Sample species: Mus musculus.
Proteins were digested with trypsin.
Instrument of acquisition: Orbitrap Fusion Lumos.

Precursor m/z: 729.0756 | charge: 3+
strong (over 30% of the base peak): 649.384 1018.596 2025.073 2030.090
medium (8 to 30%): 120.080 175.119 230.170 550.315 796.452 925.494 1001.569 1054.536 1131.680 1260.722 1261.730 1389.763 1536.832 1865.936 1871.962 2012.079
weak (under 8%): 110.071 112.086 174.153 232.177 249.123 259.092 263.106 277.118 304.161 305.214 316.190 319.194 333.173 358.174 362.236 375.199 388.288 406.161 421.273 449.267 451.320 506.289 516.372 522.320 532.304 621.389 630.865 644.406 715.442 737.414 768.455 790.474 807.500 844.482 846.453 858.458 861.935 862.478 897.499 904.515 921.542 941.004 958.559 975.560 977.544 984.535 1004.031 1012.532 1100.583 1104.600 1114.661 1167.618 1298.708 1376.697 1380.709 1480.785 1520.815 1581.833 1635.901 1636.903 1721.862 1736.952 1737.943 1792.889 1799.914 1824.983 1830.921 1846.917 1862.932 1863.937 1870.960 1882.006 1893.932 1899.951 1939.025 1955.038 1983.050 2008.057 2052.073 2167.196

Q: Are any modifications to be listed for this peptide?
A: Yes, it is modified: a TMTpro tag on the N-terminus and a TMTpro tag on K11.

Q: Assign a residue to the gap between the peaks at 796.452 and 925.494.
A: Peak-to-peak difference 129.042; matches glutamate (E), residue mass 129.043.

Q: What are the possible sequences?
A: [+304.2071]-GSTVFEELPNK[+304.2071]AER (confidence 99%)

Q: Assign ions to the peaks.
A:
R-NH3 immonium	112.086
F immonium	120.080
y1	175.119
internal FE-CO	249.123
internal EE	259.092
internal FE	277.118
y2	304.161
cleaved tag	305.214
y3-NH3	358.174
b1	362.236
y3	375.199
internal FEE	406.161
a2	421.273
b2	449.267
a3	522.320
b3-H2O	532.304
b3	550.315
a4	621.389
y8++	630.865
internal PNK[+304.2071]	644.406
b4	649.384
internal PNK[+304.2071]A	715.442
a5	768.455
y4-NH3	790.474
b5	796.452
y4	807.500
internal PNK[+304.2071]AE	844.482
b11-NH3++	897.499
y5-NH3	904.515
y5	921.542
b6	925.494
y6-NH3	1001.569
y6	1018.596
b7	1054.536
y7-NH3	1114.661
y7	1131.680
b8	1167.618
y8	1260.722
y8 isotope	1261.730
y9	1389.763
y10	1536.832
y11	1635.901
y11 isotope	1636.903
y12	1736.952
y12 isotope	1737.943